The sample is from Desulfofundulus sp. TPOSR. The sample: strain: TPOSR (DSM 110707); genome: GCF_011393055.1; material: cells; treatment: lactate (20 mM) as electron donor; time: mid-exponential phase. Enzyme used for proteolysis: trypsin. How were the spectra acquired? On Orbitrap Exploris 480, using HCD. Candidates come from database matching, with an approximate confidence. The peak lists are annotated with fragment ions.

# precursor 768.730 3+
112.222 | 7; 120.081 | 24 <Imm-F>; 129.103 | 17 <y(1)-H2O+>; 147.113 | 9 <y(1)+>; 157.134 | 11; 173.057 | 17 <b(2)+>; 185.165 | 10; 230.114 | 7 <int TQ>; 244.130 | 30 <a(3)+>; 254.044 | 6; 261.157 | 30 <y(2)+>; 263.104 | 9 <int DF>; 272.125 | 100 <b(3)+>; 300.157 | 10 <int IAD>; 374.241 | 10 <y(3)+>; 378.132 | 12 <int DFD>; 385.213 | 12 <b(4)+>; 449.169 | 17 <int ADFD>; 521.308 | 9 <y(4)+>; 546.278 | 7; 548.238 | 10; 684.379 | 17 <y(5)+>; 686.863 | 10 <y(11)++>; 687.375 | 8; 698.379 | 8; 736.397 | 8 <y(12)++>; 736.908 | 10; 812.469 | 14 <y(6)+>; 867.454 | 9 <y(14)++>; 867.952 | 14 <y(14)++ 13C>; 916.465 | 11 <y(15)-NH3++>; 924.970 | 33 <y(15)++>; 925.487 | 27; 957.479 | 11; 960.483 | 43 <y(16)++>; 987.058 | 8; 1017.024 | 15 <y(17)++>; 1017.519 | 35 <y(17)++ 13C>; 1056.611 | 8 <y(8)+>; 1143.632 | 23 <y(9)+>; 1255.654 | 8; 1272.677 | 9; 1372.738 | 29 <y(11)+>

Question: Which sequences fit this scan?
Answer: DGVIADFDVTQSMIKYFINK
Confidence: 0.99
Other candidates: n/a

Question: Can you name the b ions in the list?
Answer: b2, b3 and b4.

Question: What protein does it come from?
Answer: Cell shape-determining protein MreB (mreB, A0A6N7IN01, Desulfofundulus thermobenzoicus), residues 71 to 90; number of other genes with the same peptide: 1.